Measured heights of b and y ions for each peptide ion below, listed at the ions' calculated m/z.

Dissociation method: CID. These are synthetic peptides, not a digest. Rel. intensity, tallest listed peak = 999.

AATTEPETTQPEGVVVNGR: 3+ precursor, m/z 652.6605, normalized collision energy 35
[
346.18:111 (y3)
445.25:444 (y4)
463.76:999 (y9++)
474.22:666 (b5)
544.32:777 (y5)
643.39:999 (y6)
700.41:444 (y7)
741.88:999 (y14++)
806.40:222 (y15++)
907.45:222 (y17++)
926.51:333 (y9)
1030.47:111 (b10)
]

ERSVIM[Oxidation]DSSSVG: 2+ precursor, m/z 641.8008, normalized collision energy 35
[
262.14:22 (y3)
424.20:22 (b7++)
467.72:44 (b8++)
472.25:67 (b4)
511.23:89 (b9++)
551.23:89 (y6)
554.75:355 (b10++)
577.28:222 (y11++)
585.34:200 (b5)
604.28:999 (b11++)
698.27:133 (y7)
732.37:133 (b6)
811.35:44 (y8)
847.40:44 (b7)
934.43:111 (b8)
997.45:22 (y10)
1021.46:133 (b9)
1108.49:222 (b10)
]

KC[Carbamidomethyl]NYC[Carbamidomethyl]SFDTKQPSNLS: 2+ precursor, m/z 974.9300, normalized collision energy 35
[
403.18:30 (b3)
420.21:10 (y4)
437.74:60 (y8++)
495.25:20 (y9++)
517.26:559 (y5)
538.20:10 (b8++)
566.24:50 (b4)
612.30:10 (y11++)
645.32:130 (y6)
652.77:10 (b10++)
692.31:20 (y12++)
716.80:40 (b11++)
726.27:100 (b5)
765.33:50 (b12++)
773.42:140 (y7)
808.85:60 (b13++)
813.30:70 (b6)
830.87:80 (y14++)
865.87:280 (b14++)
874.46:769 (y8)
910.88:120 (y15++)
922.41:999 (b15++)
960.37:170 (b7)
989.49:110 (y9)
1075.40:979 (b8)
1136.56:60 (y10)
1176.44:190 (b9)
1223.59:120 (y11)
1304.54:529 (b10)
1383.62:110 (y12)
1432.60:649 (b11)
1529.65:10 (b12)
1546.68:50 (y13)
1616.68:20 (b13)
1660.73:50 (y14)
1820.76:30 (y15)
]